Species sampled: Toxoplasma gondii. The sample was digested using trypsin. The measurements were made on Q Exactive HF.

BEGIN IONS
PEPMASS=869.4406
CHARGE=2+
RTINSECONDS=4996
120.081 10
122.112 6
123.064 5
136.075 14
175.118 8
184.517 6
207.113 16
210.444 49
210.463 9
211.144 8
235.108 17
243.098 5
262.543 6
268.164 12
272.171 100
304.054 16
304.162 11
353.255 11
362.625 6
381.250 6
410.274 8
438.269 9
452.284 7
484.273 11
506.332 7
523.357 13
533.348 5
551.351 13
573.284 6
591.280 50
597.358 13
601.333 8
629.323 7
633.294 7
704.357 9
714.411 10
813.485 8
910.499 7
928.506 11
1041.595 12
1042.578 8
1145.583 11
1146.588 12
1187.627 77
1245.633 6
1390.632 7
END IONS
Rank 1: AYIDSM[Oxidation]LDVLLTDPR (very strong)
Calculated mass: 1736.8655 Da; Matched intensity: 33%; Bond coverage: 8 of 14; Protein: Glutamate/leucine/phenylalanine/valine dehydrogenase family protein (TGME49_249390, S8EVN8); Position in protein: 756-770; Species: Toxoplasma gondii
Fragment annotation:
175.118: y1 +R
272.171: y2 +P
601.333: y5 +LTD
714.411: y6 +L
813.485: y7 +V
928.506: y8 +D
1041.595: y9 +L
235.108: b2 +AY
910.499: y8-H2O
629.323: y11-H2O++
207.113: a2
136.075: imm. Y